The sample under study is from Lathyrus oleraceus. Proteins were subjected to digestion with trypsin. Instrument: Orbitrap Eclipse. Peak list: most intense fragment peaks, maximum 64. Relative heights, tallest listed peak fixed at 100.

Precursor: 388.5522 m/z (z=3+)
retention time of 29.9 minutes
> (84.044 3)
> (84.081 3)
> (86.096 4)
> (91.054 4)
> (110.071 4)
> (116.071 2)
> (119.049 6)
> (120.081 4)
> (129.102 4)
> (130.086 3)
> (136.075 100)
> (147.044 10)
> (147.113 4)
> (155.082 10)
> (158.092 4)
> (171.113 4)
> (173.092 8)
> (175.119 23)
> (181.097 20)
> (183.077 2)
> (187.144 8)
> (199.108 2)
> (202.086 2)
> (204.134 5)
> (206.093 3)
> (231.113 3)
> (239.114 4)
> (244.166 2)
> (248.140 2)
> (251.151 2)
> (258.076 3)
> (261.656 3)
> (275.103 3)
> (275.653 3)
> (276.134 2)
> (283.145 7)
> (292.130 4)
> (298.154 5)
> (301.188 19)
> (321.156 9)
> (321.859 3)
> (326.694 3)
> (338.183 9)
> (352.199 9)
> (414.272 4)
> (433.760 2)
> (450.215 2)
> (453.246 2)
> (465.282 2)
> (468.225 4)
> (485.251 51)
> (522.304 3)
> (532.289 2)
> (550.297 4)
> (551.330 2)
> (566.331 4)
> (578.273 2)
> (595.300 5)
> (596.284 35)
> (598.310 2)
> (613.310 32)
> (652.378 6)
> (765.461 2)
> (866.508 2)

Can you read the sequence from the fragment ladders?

Precursor (3+) at m/z 388.5522: neutral mass 1162.635 Da.

Take water plus a proton (19.018) as the start and read the y series from the C-terminus:
y1 147.113: +128.095 = K
y2 204.134: +57.021 = G
y3 301.188: +97.054 = P
y4 414.272: +113.084 = L/I
y5 551.330: +137.058 = H
y6 652.378: +101.048 = T
y7 765.461: +113.083 = L/I
y8 866.508: +101.047 = T
The whole peptide (MH+) lies 297.13 above the last y ion, matching an unresolved gap

Partial sequence: {297.13}TLTHLPGK. L stands for leucine or isoleucine, which have the same mass.

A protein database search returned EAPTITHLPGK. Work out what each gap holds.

297.13: EAP, 297.132 by calculation
Its calculated mass is 1162.635 Da, and the precursor gives 1162.635.

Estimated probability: 0.99
Peak assignments:
mz,ion
84.04,imm(E-H2O)
84.08,imm(K-NH3)
86.10,imm(L/I)
110.07,imm(H)
129.10,y1-H2O+
130.09,y1-NH3+
147.11,y1+
173.09,a2+
183.08,b2-H2O+
204.13,y2+
301.19,y3+
321.86,y9+++
326.69,y6++
352.20,int. ITH
414.27,y4+
433.76,y8++
453.25,int. TITH
465.28,int. ITHL
550.30,int. PTITH
551.33,y5+
652.38,y6+
765.46,y7+
866.51,y8+